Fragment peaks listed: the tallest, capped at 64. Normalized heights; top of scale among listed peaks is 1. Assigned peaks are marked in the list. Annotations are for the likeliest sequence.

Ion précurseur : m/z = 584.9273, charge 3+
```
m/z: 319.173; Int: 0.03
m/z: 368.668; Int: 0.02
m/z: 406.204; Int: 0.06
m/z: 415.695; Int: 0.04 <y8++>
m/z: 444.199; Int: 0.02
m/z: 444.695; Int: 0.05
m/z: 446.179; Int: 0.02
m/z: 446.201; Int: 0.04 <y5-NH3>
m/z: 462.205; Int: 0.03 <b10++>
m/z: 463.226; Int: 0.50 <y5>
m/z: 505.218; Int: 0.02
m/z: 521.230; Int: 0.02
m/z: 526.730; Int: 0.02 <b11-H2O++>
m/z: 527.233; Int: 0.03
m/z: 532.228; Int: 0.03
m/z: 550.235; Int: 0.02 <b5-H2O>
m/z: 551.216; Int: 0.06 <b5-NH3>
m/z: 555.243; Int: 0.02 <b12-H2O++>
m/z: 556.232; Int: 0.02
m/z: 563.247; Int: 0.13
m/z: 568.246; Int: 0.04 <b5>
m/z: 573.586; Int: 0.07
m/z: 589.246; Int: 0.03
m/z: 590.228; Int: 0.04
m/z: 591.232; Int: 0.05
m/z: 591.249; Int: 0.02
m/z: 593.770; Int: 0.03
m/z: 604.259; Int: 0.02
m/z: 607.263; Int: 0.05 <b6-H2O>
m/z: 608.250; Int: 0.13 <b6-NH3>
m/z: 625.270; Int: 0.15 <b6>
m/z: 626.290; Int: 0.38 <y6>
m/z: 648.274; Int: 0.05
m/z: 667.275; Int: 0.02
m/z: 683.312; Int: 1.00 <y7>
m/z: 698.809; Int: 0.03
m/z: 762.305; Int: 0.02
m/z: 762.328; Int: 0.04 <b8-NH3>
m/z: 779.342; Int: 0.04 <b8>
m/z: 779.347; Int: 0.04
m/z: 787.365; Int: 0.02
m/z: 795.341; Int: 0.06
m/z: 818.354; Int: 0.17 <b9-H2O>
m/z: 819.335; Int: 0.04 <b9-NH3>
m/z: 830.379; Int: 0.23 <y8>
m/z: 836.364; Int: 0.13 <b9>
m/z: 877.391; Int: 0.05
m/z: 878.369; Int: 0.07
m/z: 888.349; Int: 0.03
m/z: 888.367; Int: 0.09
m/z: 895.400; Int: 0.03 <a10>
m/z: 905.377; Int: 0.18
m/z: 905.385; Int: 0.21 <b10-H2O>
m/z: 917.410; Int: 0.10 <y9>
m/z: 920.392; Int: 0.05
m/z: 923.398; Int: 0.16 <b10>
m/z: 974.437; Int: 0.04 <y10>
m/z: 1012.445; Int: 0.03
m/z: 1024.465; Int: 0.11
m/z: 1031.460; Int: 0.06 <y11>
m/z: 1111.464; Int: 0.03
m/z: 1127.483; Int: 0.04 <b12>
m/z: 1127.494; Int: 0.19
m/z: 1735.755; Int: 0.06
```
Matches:
1) QQHSSGPGGSFGYSSGGR, secure
Explained intensity: 67%; Bonds covered: 9 of 17; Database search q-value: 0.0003; Observed mass: 1751.760 Da; Order not fixed by the main ion series: Q1-S5, S14-R18

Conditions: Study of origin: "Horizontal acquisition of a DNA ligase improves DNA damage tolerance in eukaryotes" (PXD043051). Organism: Adineta vaga. Protease: trypsin. The mass spectrometer used for acquisition was timsTOF Pro.